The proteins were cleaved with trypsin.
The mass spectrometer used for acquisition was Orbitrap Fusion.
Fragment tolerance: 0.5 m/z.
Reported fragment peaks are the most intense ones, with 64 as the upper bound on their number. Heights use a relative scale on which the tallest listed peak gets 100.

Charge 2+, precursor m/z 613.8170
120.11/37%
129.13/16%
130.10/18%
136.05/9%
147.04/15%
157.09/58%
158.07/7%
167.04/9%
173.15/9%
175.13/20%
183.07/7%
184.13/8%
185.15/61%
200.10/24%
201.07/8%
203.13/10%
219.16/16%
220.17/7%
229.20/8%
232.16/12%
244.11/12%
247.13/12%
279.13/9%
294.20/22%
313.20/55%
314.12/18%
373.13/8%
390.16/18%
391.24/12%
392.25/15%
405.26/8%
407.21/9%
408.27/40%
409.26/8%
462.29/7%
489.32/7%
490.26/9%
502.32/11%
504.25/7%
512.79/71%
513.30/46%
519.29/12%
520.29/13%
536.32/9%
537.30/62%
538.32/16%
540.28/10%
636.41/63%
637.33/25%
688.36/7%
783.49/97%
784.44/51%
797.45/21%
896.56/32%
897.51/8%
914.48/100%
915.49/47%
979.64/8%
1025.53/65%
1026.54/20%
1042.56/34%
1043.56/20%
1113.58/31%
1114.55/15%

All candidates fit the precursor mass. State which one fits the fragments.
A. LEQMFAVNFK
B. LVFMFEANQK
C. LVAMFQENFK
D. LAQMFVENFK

Option D: LAQMFVENFK.

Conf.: almost certain, 99%
Assignments: 120.11: F immonium, 129.13: y1-H2O, 130.10: y1-NH3, 147.04: y1, 157.09: a2, 185.15: b2, 294.20: y2, 313.20: b3, 390.16: y3-H2O, 392.25: y6++, 408.27: y3, 409.26: y3 M+1, 519.29: y4-H2O, 520.29: y4-NH3, 537.30: y4, 538.32: y4 M+1, 636.41: y5, 637.33: y5 M+1, 783.49: y6, 784.44: y6 M+1, 914.48: y7, 915.49: y7 M+1, 1025.53: y8-NH3, 1026.54: y8-NH3 M+1, 1042.56: y8, 1043.56: y8 M+1, 1113.58: y9, 1114.55: y9 M+1